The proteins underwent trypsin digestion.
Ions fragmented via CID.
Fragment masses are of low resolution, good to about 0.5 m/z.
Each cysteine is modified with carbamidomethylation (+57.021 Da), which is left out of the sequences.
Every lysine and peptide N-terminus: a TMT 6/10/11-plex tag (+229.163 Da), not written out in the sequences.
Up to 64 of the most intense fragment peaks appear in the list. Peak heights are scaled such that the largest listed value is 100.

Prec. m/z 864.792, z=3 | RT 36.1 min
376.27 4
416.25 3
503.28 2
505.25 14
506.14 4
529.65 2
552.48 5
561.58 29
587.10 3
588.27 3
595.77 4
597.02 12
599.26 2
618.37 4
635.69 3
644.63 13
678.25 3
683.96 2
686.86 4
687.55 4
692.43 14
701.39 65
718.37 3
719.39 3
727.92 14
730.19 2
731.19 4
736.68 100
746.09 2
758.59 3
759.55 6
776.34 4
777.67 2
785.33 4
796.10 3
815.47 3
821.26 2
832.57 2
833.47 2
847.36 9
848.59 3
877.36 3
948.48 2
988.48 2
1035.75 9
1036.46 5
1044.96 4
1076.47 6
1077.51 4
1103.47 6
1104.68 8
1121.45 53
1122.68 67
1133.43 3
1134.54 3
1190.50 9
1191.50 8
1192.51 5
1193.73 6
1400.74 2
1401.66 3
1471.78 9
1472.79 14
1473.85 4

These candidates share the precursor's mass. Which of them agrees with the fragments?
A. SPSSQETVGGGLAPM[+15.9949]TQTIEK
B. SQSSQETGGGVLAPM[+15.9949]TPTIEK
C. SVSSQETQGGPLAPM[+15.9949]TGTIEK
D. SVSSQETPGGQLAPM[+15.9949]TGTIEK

(C)
In terms of matched b and y ions, the counts are 11 for A, 4 for B, 22 for C and 18 for D.

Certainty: 99%
Peak assignments:
376.27 → y1+
416.25 → b2+
503.28 → b3+
505.25 → y2+
506.14 → y2+ iso1
561.58 → y8++
595.77 → b10++
597.02 → y9++
618.37 → y3+
644.63 → b11++ or y10-H2O++
718.37 → b5+
736.68 → b13++
847.36 → b6+
877.36 → y6+
948.48 → b7+
1035.75 → b19-H2O++
1076.47 → b8+
1077.51 → b8+ iso1
1103.47 → y8-H2O+
1121.45 → y8+
1133.43 → b9+
1190.50 → b10+
1191.50 → b10+ iso1
1400.74 → b12+
1471.78 → b13+